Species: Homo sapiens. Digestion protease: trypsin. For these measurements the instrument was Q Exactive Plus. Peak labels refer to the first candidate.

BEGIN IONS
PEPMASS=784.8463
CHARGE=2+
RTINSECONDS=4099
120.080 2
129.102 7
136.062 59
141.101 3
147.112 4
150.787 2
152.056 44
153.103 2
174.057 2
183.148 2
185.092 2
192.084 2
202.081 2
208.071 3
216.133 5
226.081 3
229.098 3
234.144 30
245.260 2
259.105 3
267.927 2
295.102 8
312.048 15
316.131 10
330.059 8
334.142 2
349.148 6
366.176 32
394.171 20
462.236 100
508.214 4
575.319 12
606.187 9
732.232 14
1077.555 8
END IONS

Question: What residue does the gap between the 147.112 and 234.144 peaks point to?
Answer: The gap equals 87.032 and corresponds to serine (S), which has a residue mass of 87.032.

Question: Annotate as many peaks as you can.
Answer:
147.112: y1
234.144: y2
462.236: y4
575.319: y5
226.081: b2
606.187: b5
129.102: y1-H2O
216.133: y2-H2O
208.071: b2-H2O
295.102: b3-H3PO4
394.171: b4-H3PO4
508.214: b5-H3PO4
732.232: b7-H2O
202.081: int. NS
229.098: int. PM
259.105: int. NSG
316.131: int. PMS

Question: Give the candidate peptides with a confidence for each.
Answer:
1) [Gln->pyro-Glu]-QNS[Phospho]VNSGMLLPMSK (prob. 0.99)

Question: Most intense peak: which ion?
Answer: The peak at m/z 462.236 belongs to y4, i.e. the last 4 residues (PMSK), charge 1+.

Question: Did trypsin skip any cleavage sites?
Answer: No, none.

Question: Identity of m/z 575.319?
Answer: The peak at m/z 575.319 is y5: the last 5 residues (LPMSK), charge 1+.

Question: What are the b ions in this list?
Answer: b2 and b5.